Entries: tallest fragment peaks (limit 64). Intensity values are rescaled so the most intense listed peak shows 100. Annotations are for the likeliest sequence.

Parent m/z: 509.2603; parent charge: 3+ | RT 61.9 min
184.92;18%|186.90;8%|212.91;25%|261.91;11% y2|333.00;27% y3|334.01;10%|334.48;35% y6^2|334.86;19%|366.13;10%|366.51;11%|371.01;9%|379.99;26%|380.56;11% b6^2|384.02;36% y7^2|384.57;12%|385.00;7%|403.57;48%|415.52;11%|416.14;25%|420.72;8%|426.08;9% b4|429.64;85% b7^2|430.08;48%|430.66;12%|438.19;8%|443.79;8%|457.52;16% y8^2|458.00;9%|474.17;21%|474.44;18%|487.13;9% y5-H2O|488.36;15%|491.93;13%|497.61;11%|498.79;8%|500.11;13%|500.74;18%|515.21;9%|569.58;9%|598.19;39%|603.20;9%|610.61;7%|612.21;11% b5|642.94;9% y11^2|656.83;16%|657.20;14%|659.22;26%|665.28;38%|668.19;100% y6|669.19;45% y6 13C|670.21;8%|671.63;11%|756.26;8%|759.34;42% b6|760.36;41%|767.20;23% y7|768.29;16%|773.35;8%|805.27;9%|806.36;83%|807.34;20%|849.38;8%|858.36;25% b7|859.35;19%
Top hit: KIPSWFVYGDADK [99%]
Modified residues: none
Monoisotopic mass: 1524.7613 Da
Intensity explained: 37%

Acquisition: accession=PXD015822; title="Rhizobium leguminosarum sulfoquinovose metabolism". Taxon: Rhizobium cf. leguminosarum. For digestion, trypsin was used. Instrument: LTQ Orbitrap Elite, CID. MS2 resolution: low (0.5 m/z tolerance).